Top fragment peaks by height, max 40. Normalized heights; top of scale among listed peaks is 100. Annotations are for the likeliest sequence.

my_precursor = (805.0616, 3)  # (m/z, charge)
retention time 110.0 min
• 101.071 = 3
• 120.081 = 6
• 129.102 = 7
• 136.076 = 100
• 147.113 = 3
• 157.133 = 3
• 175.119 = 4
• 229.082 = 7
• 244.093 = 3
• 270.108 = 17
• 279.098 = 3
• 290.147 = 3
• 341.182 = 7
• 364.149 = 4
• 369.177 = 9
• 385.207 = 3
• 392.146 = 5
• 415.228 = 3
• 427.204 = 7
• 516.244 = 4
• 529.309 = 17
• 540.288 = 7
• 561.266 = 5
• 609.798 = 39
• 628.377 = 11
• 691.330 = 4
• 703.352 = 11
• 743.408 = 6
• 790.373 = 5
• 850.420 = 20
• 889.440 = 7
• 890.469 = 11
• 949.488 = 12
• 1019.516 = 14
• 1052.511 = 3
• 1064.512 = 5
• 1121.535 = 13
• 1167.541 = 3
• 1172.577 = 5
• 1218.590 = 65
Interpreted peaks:
* 175.119 = y1 +R
* 529.309 = y5
* 628.377 = y6 +V
* 743.408 = y7 +D
* 890.469 = y8 +F
* 1019.516 = y9 +E
* 790.373 = b6
* 889.440 = b7 +V
* 1052.511 = b8 +Y
* 1167.541 = b9 +D
* 415.228 = y4-NH3
* 341.182 = b3-NH3
* 244.093 = int DQ
* 279.098 = int YD
* 392.146 = int EFD
* 101.071 = imm. Q
* 120.081 = imm. F
* 136.076 = imm. Y
Rank 1: KTQPYD[Carbamidomethyl]VYDQVEFDVPIGSR - 45%; alternatively K[Carbamidomethyl]TQPYDVYDQVEFDVPIGSR - 20%
Measured neutral mass: 2412.163 Da

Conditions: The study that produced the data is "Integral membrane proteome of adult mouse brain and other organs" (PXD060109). Taxon: Mus musculus. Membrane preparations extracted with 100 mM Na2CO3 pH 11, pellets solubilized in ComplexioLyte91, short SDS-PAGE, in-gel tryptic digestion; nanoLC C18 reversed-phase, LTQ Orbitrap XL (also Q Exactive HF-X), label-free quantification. Digestion was done with trypsin.